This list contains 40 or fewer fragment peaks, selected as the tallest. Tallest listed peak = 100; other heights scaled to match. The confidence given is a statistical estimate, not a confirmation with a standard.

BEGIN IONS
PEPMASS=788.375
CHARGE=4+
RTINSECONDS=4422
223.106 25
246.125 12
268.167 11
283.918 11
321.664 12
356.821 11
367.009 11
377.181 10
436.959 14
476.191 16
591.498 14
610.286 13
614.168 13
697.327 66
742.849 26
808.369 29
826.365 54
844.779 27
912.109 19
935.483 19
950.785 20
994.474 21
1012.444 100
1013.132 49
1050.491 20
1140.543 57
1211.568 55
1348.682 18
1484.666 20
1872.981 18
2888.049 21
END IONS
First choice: LGMDGYRGISLANWMC(cam)LAKWESGYNTR with an M+1 precursor
Estimated confidence: probable, 90%
Modifications: carbamidomethylation on C16 | Molecular formula: C138H209N39O40S3 | Protein: Lysozyme C (LYZ, P61626) | Protein positions: 33-59 | Precursor neutral mass: 3149.471 Da (M+1 peak) | Residues whose order the peaks leave open: L1-S10, L11-N13, C16-L17, G23-R27
Peak annotations: 610.29 is y5, 697.33 is y6, 742.85 is y12(2+), 808.37 is y13(2+), 826.37 is y7, 1012.44 is y8, 1050.49 is b10, 1140.54 is y9, 1211.57 is y10, 1348.68 is b13, 1484.67 is y12

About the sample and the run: Sample: Homo sapiens. Experimental condition: material: urine; method: MStern blot, Q Exactive, 75 min gradient, DDA. Cleavage enzyme: trypsin. Fragmented by HCD.